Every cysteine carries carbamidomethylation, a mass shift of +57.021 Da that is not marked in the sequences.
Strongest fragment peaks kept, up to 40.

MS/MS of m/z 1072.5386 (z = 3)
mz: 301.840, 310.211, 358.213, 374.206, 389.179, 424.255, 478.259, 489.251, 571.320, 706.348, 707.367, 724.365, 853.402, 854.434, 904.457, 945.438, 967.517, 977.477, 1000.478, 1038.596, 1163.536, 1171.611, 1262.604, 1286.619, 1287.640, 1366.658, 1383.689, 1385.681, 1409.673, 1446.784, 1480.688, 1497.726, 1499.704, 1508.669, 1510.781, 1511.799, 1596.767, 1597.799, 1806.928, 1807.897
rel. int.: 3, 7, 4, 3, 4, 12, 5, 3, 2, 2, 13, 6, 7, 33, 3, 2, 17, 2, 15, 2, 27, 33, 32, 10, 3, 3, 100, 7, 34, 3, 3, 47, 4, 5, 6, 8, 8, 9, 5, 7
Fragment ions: 478.259 is y4+; 707.367 is y6+; 854.434 is y7+; 967.517 is y8+; 1171.611 is y10+; 1286.619 is y11+; 1383.689 is y12+; 1497.726 is y13+; 1806.928 is y16+; 724.365 is b6+; 853.402 is b7+; 1000.478 is b8+; 1163.536 is b9+; 1262.604 is b10+; 1409.673 is b11+; 1366.658 is y12-NH3+; 1480.688 is y13-NH3+; 706.348 is b6-H2O+; 310.211 is PIV internal; 358.213 is FPI internal; 424.255 is PIVN internal
Top candidate: AFVDKYEFYVFPIVNPDGFIFTQTTTR
Certainty: high
Alternatives: n/a
Formula: C155H219N33O42
Calculated mass: 3214.6015 Da
Precursor error: -2.4 ppm
Source protein: Peptidase M14 domain-containing protein (SMACR_02021, A0A8S8ZUH1)
Taxon: Sordaria macrospora
Order not shown by the fragments: A1-Y6, P12-V14, G18-F19, T22-Q23, T24-R27

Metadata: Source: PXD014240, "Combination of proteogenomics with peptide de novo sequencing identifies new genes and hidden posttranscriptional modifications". Biological source: Sordaria macrospora. Conditions of this sample: strain: R19027 (wild type); genotype: wild type; genome: PRJNA391581; material: mycelium; time: 7 days; medium: BMM liquid medium; method: trypsin digestion, pH 8. The proteins were cleaved with trypsin.